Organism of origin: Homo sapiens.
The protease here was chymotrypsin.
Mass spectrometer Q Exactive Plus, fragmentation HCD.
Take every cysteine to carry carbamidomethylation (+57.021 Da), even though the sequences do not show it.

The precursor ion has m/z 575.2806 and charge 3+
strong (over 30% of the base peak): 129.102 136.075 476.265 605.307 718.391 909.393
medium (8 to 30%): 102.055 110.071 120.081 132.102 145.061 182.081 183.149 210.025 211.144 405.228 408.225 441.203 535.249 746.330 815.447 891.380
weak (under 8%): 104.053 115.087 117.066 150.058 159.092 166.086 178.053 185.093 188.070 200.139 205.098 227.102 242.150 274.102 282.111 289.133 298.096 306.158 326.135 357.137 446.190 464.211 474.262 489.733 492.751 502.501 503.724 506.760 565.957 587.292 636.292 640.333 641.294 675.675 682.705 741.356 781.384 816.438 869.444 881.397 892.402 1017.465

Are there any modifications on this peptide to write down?
No modifications to list.

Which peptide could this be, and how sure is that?
SGETAKGDYPLEAVRM
Estimated probability: 99%

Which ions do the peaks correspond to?
| m/z | ion |
|---|---|
| 102.055 | imm(E) |
| 104.053 | imm(M) |
| 117.066 | a2 |
| 136.075 | imm(Y) |
| 145.061 | b2 |
| 150.058 | y1 |
| 183.149 | int PL-CO |
| 200.139 | int AK |
| 211.144 | int PL |
| 274.102 | b3 |
| 289.133 | y2-NH3 |
| 306.158 | y2 |
| 357.137 | b4-H2O |
| 405.228 | y3 |
| 408.225 | y7++ |
| 446.190 | b5 |
| 464.211 | int KGDY |
| 476.265 | y4 |
| 503.724 | b10++ |
| 587.292 | y5-H2O |
| 605.307 | y5 |
| 718.391 | y6 |
| 746.330 | b8 |
| 781.384 | y14-H2O++ |
| 815.447 | y7 |
| 881.397 | a9 |
| 891.380 | b9-H2O |
| 909.393 | b9 |

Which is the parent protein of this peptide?
Pyruvate kinase PKM (PKM, P14618), residues 362 to 377.

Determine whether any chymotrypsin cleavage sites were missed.
1; cleavage was missed after L11.

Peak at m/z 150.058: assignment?
What appears at m/z 150.058 is y1, namely the last residue (M), charge 1+.

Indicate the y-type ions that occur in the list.
y1, y2, y3, y4, y5, y6 and y7.